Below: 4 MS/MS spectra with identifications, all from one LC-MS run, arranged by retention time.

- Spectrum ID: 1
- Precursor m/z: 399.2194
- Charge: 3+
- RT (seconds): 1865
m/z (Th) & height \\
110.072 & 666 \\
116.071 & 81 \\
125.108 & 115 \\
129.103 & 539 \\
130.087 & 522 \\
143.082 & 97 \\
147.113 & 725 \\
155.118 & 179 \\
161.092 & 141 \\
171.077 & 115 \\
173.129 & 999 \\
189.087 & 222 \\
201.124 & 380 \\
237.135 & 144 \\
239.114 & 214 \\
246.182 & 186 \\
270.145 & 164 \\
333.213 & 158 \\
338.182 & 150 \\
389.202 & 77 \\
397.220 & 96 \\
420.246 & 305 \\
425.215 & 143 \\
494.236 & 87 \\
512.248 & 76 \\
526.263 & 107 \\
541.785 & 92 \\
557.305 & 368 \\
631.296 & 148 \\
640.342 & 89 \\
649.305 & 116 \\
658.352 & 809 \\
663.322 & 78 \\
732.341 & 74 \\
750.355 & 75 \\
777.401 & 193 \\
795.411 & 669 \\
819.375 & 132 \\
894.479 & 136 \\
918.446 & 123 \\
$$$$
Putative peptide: LSTVHTHSSVK
Reliability: 99%
Molecular formula: C51H86N16O17 | Theoretical neutral mass: 1194.6357 Da | Precursor mass error: +0.6 ppm | Matched intensity: 82% | Source protein: Aminoacyl tRNA synthase complex-interacting multifunctional protein 2 (AIMP2, Q13155) | Observed mass: 1194.636 Da | Order not shown by the fragments: none
Annotated peaks: 110.072 = immonium H, 129.103 = y1-H2O, 130.087 = y1-NH3, 147.113 = y1, 161.092 = ST-CO internal, 171.077 = ST-H2O internal, 173.129 = a2, 189.087 = ST internal, 201.124 = b2, 237.135 = VH internal, 239.114 = HT internal, 246.182 = y2, 333.213 = y3, 338.182 = TVH internal, 389.202 = y7-H2O^2, 420.246 = y4, 425.215 = STVH internal, 541.785 = y10^2, 557.305 = y5, 640.342 = y6-H2O, 658.352 = y6, 777.401 = y7-H2O, 795.411 = y7, 894.479 = y8

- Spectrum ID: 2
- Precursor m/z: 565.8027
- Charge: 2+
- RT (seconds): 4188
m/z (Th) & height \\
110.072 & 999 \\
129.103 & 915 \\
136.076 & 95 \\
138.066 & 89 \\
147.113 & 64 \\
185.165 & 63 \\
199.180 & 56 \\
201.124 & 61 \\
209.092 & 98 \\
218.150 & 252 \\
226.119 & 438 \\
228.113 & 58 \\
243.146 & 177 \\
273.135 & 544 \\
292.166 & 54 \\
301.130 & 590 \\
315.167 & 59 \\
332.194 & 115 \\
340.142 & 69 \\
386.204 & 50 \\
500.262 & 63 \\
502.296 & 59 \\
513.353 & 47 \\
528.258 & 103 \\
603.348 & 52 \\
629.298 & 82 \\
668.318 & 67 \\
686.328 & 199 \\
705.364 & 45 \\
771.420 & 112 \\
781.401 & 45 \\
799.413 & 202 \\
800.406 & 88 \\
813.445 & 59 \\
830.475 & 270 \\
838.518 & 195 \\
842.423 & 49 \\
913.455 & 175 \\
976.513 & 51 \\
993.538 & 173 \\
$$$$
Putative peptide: HYGGLTGLNKA
Reliability: 99%
Molecular formula: C50H79N15O15 | Theoretical neutral mass: 1129.5880 Da | Precursor mass error: +2.5 ppm | Matched intensity: 66% | Observed mass: 1129.591 Da | Order not shown by the fragments: G3-L5, K10-A11
Annotated peaks: 110.072 = immonium H, 136.076 = immonium Y, 201.124 = y2-NH3, 218.150 = y2, 243.146 = NK internal, 273.135 = a2, 301.130 = b2, 315.167 = y3-NH3, 332.194 = y3, 340.142 = b3-H2O, 386.204 = TGLN internal, 500.262 = a5, 502.296 = y5, 528.258 = b5, 603.348 = y6, 668.318 = b7-H2O, 686.328 = b7, 771.420 = a8, 781.401 = b8-H2O, 799.413 = b8, 813.445 = y9-NH3, 830.475 = y9, 913.455 = b9, 976.513 = y10-NH3, 993.538 = y10

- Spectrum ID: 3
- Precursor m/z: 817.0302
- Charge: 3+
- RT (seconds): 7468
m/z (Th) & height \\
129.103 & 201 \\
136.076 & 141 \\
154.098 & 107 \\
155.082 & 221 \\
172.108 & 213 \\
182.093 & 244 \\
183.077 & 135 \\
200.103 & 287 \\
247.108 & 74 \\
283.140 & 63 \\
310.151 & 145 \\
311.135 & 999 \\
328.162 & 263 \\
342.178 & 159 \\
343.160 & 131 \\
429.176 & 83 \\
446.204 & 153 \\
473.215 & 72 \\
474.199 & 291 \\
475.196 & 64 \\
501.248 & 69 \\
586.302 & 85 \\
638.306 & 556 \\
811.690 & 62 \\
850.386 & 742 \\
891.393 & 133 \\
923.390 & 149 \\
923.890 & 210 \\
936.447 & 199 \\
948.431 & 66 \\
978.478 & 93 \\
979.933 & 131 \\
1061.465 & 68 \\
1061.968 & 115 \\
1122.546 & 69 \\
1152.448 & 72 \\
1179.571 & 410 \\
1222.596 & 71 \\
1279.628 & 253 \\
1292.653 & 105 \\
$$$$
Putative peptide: QAQYLGM[+15.9949]SC[+57.0215]DGPFKPDHYRY
Reliability: 99%
Molecular formula: C108H153N29O33S2 | Theoretical neutral mass: 2448.0627 Da | Precursor mass error: +2.5 ppm | Matched intensity: 75% | Source protein: Adenosylhomocysteinase (AHCY, P23526) | Observed mass: 2448.069 Da | Order not shown by the fragments: Q1-A2, G6-D10, P12-F13, P15-D16, Y18-Y20
Annotated peaks: 136.076 = immonium Y, 155.082 = GP internal, 172.108 = a2, 182.093 = b2-H2O, 183.077 = b2-NH3, 200.103 = b2, 310.151 = b3-H2O, 311.135 = b3-NH3, 328.162 = b3, 473.215 = b4-H2O, 474.199 = b4-NH3, 501.248 = y3, 586.302 = b5-H2O, 638.306 = y4, 850.386 = y6, 891.393 = y15-CH4SO^2, 923.390 = y15^2, 923.890 = y15^2 iso1, 978.478 = y7, 979.933 = y16^2, 1061.465 = y17^2, 1061.968 = y17^2 iso1, 1152.448 = b10-H2O, 1222.596 = y9, 1279.628 = y10

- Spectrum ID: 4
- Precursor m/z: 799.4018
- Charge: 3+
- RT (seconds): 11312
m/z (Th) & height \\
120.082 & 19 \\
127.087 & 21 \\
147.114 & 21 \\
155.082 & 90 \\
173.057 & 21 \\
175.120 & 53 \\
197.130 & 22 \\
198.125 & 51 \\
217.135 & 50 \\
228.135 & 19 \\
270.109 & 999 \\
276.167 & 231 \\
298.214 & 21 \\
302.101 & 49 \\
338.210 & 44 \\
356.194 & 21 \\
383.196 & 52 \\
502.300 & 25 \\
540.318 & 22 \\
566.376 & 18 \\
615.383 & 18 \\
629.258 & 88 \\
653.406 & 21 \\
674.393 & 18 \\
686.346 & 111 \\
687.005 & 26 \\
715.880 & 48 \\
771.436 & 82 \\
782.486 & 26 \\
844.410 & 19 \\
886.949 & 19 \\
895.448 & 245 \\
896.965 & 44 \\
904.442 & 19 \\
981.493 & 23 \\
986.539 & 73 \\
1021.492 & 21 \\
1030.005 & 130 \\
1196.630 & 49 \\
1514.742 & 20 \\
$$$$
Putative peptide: [-17.0265]-QILPGDPFDNSSRPSQVVAETR
Reliability: 90%
Molecular formula: C103H162N30O36 | Theoretical neutral mass: 2395.1768 Da | Precursor mass error: +2.8 ppm | Matched intensity: 75% | Source protein: Elongation factor 2 (EEF2, P13639) | Observed mass: 2395.184 Da | Order not shown by the fragments: Q1-L3, G5-D6, P7-D9, N10-R13, P14-Q16, V17-E20
Annotated peaks: 120.082 = immonium F, 175.120 = y1, 197.130 = a2, 270.109 = PGD internal, 276.167 = y2, 338.210 = b3, 383.196 = LPGD internal, 629.258 = PGDPFD internal, 674.393 = y6, 686.346 = b7-H2O, 687.005 = y19^3, 715.880 = y13^2, 886.949 = y16-NH3^2, 895.448 = y16^2, 981.493 = y18^2, 986.539 = y9, 1021.492 = y19-NH3^2, 1030.005 = y19^2

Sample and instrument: The material is from Homo sapiens. The sample: strain: HEK293T; material: cells; method: Q Exactive, data-dependent MS/MS. Ion dissociation was performed by HCD.